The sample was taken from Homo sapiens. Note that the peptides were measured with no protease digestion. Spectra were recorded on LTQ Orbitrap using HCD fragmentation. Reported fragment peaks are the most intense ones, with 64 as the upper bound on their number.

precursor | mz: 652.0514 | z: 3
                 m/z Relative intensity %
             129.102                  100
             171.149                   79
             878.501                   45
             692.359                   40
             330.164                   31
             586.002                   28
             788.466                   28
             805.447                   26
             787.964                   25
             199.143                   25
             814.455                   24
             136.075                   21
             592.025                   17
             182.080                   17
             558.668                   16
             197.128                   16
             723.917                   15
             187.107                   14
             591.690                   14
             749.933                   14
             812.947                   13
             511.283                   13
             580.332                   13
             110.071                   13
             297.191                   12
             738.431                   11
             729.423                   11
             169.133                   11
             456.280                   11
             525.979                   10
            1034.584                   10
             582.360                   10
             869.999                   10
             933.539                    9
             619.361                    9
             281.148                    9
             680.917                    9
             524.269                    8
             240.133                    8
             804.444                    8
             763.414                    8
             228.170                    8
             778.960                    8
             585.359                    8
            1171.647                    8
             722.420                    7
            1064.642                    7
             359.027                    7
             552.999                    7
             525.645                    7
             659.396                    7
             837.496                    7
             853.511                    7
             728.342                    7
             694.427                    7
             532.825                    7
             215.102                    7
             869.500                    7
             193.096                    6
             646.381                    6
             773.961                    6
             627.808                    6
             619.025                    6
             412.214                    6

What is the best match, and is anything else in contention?
VVKEITIHTKLPAKDVY
Confidence: almost certain, 99%
Other candidates: nothing close

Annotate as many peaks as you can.
  110.071 H immonium
  136.075 Y immonium
  171.149 a(2)
  182.080 y(1)
  187.107 internal DV-CO
  199.143 b(2)
  215.102 internal DV
  228.170 internal VK
  281.148 y(2)
  297.191 internal PAK
  456.280 b(4)
  511.283 internal PAKDV
  524.269 y(4)
  586.002 y(15) 3+
  619.025 y(16) 3+
  619.361 y(16) 3+ 13C
  692.359 y(6)
  749.933 y(13) 2+
  805.447 y(7)
  814.455 y(14) 2+
  837.496 b(15) 2+
  869.500 y(15)-H2O 2+
  869.999 y(15)-H2O 2+ 13C
  878.501 y(15) 2+
  933.539 y(8)
  1034.584 y(9)
  1171.647 y(10)